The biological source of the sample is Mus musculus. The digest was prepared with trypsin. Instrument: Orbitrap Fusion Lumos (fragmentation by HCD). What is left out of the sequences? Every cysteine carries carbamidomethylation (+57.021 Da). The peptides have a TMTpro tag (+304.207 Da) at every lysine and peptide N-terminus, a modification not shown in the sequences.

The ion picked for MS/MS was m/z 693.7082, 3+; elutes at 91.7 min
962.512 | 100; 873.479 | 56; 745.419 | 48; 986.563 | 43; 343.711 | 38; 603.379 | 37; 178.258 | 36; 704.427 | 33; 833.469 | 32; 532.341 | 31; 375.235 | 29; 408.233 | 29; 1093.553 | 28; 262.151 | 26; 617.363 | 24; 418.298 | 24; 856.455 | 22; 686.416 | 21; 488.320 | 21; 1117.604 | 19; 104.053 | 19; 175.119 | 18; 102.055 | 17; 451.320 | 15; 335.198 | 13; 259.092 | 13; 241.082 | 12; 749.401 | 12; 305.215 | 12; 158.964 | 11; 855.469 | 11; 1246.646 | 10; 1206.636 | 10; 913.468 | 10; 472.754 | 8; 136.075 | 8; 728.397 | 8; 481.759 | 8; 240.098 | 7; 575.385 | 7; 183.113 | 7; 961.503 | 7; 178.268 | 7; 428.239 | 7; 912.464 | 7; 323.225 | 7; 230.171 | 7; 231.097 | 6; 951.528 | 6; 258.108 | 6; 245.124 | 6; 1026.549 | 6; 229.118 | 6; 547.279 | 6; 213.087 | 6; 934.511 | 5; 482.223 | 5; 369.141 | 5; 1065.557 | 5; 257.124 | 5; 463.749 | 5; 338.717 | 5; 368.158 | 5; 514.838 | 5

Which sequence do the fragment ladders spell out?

The precursor's neutral mass is 2078.103 Da, given m/z 693.7082 and charge 3+.

y ladder from the C-terminus, baseline water + proton = 19.018:
y1 175.119: +156.101 = R
y2 262.151: +87.032 = S
y3 375.235: +113.084 = L/I
y4 488.320: +113.085 = L/I
y5 617.363: +129.043 = E
y6 745.419: +128.056 = Q
y7 873.479: +128.060 = Q
y8 986.563: +113.084 = L/I
y9 1117.604: +131.041 = M
y10 1246.646: +129.042 = E
MH+ exceeds the last y ion by 832.46, corresponding to an unassigned stretch

The b series is read from the N-terminus and starts from a proton (1.007):
b1 418.298: +417.291 = L/I with the terminal +304.21
b2 532.341: +114.043 = N
b3 603.379: +71.038 = A
b4 704.427: +101.048 = T
b5 833.469: +129.042 = E
b6 962.512: +129.043 = E
b7 1093.553: +131.041 = M
b8 1206.636: +113.083 = L/I

With a calculated mass of 2078.100 Da, LNATEEMLQQELLSR is the matched peptide. These steps cannot tell L from I.

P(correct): 99%
Fragment matches:
y(1)+ +R: 175.119
y(2)+ +S: 262.151
y(3)+ +L: 375.235
y(4)+ +L: 488.320
y(5)+ +E: 617.363
y(6)+ +Q: 745.419
y(7)+ +Q: 873.479
y(8)+ +L: 986.563
y(9)+ +M: 1117.604
y(10)+ +E: 1246.646
b(1)+ +L: 418.298
b(2)+ +N: 532.341
b(3)+ +A: 603.379
b(4)+ +T: 704.427
b(5)+ +E: 833.469
b(6)+ +E: 962.512
b(7)+ +M: 1093.553
b(8)+ +L: 1206.636
y(2)-NH3+: 245.124
y(6)-NH3+: 728.397
y(7)-H2O+: 855.469
y(7)-NH3+: 856.455
y(7)-H2O++: 428.239
b(4)-H2O+: 686.416
a(3)+: 575.385
a(6)+: 934.511
a(7)+: 1065.557
internal-TE-H2O: 213.087
internal-TE: 231.097
internal-QE-H2O: 240.098
internal-EE-H2O: 241.082
internal-QQ: 257.124
internal-QE: 258.108
internal-EE: 259.092
imm(E): 102.055
imm(M): 104.053
whole tag: 305.215